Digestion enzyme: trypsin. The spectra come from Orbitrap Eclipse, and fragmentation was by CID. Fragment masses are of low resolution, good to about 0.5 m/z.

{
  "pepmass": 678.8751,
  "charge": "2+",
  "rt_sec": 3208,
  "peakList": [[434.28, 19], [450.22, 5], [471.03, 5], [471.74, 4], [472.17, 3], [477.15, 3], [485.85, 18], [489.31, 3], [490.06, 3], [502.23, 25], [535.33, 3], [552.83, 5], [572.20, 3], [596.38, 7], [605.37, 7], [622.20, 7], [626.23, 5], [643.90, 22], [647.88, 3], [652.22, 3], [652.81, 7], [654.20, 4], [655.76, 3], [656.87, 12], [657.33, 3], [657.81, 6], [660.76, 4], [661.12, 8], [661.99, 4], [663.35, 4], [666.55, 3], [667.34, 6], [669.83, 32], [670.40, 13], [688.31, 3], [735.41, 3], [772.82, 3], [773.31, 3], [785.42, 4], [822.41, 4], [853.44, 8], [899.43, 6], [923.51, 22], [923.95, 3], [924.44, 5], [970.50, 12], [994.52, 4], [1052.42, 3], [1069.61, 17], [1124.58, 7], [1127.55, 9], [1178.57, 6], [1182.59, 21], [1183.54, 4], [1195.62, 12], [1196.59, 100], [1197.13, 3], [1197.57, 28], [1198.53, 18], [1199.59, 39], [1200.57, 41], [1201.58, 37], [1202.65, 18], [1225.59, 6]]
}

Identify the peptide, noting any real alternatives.
(tmtpro)-ETSYNAVIR
Probability correct: 0.99

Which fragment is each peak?
y_6 (735.41), y_7 +S (822.41), y_8 +T (923.51), b_1 +(tmtpro)-E (434.28), b_2 +T (535.33), b_4 +SY (785.42), b_5 +N (899.43), b_6 +A (970.50), b_7 +V (1069.61), b_8 +I (1182.59), precursor-H2O^2 (669.83), b_8 13C (1183.54)

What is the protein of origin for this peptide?
Lipoprotein (KY5_0159c, A0A291Q0Z9), residues 291 to 299.

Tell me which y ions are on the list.
y6, y7 and y8.

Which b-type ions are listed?
b1, b2, b4, b5, b6, b7 and b8.